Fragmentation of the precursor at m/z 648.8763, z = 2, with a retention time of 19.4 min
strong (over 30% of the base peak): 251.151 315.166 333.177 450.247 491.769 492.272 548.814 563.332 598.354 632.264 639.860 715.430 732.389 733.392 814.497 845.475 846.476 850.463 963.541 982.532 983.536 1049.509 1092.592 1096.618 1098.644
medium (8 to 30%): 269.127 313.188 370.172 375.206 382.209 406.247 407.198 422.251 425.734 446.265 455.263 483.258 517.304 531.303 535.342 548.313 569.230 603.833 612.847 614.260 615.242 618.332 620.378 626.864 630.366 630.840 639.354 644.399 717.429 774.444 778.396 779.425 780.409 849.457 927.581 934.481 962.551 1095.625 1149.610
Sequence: TPGNIVAIRPMK
Confidence in the match: 99%
Other possibilities: none found
Precursor error: -0.3 ppm
Bonds covered: 7 of 11
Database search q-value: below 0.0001
Species: Myxococcus xanthus
Order not shown by the fragments: G3-N4, A7-I8, P10-K12
Interpreted peaks: 375.206 = y3, 531.303 = y4, 715.430 = y6, 814.497 = y7, 927.581 = y8, 1098.644 = y10, 598.354 = y11++, 370.172 = b4, 483.258 = b5, 455.263 = a5

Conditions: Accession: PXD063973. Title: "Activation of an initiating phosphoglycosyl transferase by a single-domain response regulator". This one is from Myxococcus xanthus DK 1622. Recorded for this sample: strain: DK1622 background; material: cells. Enzyme used for proteolysis: trypsin. Peptides were fragmented with HCD and the spectra were recorded on Orbitrap Exploris 480.